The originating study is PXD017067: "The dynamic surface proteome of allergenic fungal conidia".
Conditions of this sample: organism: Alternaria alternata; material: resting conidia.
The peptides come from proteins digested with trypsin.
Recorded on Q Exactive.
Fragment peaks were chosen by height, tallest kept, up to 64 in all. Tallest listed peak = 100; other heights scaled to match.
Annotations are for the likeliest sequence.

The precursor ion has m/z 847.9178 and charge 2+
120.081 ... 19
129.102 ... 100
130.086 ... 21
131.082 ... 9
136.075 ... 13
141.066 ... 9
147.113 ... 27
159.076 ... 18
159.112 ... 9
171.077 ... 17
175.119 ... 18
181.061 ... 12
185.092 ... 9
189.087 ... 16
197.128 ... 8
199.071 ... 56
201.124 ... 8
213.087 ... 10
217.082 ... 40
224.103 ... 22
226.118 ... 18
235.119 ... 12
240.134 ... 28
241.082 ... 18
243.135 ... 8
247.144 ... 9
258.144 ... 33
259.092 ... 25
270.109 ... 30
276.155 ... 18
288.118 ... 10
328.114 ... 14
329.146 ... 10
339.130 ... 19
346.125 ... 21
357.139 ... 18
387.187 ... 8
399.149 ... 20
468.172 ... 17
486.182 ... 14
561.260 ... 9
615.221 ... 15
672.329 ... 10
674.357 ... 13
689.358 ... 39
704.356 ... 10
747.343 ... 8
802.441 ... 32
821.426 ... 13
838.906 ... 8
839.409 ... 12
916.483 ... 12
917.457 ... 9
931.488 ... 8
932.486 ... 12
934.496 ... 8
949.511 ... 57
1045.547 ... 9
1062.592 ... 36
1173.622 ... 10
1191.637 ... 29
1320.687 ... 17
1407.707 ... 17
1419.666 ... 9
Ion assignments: {"147.113": "y1+ +K", "276.155": "y2+ +E", "689.358": "y5+ +RQE", "802.441": "y6+ +I", "949.511": "y7+ +F", "1062.592": "y8+ +L", "1191.637": "y9+ +E", "1320.687": "y10+ +E", "1407.707": "y11+ +S", "704.356": "y11++", "217.082": "b2+ +ES", "288.118": "b3+ +A", "1419.666": "b12+", "129.102": "y1-H2O+", "130.086": "y1-NH3+", "258.144": "y2-H2O+", "387.187": "y3-H2O+", "672.329": "y5-NH3+", "932.486": "y7-NH3+", "1173.622": "y9-H2O+", "199.071": "b2-H2O+", "270.109": "b3-H2O+", "357.139": "b4-H2O+", "486.182": "b5-H2O+", "615.221": "b6-H2O+", "189.087": "a2+", "838.906": "precursor-H2O++", "839.409": "precursor-NH3++", "131.082": "internal SA-CO", "141.066": "internal SA-H2O", "159.076": "internal SA", "241.082": "internal EE-H2O", "243.135": "internal EL", "259.092": "internal EE", "328.114": "internal SEE-H2O", "346.125": "internal SEE", "120.081": "imm F"}
Candidate peptides: {"ESASEELFIRQEEK": "99%"}
PTMs: none
Elemental formula: C72H115N19O28
Share of listed intensity explained: 71%
Bond coverage: 10 of 13
Neutral mass: 1693.821 Da